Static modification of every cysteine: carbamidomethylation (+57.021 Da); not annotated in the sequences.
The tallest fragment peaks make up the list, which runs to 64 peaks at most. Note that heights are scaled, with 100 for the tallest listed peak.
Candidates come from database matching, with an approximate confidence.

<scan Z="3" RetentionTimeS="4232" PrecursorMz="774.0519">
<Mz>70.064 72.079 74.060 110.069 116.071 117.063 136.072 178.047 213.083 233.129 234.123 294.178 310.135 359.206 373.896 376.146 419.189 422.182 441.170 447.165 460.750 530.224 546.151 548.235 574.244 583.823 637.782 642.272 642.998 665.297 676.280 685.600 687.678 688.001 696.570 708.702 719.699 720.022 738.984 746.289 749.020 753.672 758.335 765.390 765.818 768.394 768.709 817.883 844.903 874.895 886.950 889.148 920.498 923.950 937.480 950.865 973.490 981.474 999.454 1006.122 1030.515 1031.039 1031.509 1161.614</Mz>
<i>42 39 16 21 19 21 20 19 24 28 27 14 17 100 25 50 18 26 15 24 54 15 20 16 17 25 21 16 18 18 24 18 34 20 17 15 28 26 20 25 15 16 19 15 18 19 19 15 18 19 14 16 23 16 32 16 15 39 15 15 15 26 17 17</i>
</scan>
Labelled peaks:
* 359.206 = y3
* 920.498 = y8
* 460.750 = y8++
* 886.950 = y16++
* 937.480 = y17++
* 1030.515 = y19++
* 719.699 = y20+++
* 376.146 = b3
* 548.235 = b5
* 817.883 = b15++
* 923.950 = b17++
* 981.474 = b18++
* 530.224 = b5-H2O
* 233.129 = a2
* 70.064 = imm. P
* 72.079 = imm. V
* 74.060 = imm. T
* 110.069 = imm. H
Likeliest peptide: YPDATLMTHEIGAPHLVDPSR
P(correct): 90%
Modified residues: none | Elemental formula: C102H158N28O32S | Theoretical neutral mass: 2319.1318 Da | Precursor error: +0.9 ppm | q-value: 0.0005 | Protein match: Hydrolase ( hydroxyacylglutathione hydrolase) (gloB, I3R643) | Location: 88-108 | Order not shown by the fragments: L6-A13, P14-H15, L16-V17, P19-R21

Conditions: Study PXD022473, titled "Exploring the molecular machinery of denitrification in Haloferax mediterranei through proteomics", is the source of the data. Sample origin: Haloferax mediterranei ATCC 33500. Experimental condition: strain: R-4 (ATCC 33500); material: membrane fraction (detergent micelles); genotype: wild type; treatment: anaerobic with 50 mM nitrate (denitrifying); time: 6 days anaerobic incubation; medium: 20% salt water with 0.5% yeast extract; extract: Triton X-100 solubilised membrane proteins; method: reversed-phase peptide LC, positive ESI QTOF, Auto MS/MS. enzyme=trypsin. MS/MS fragmentation: CID.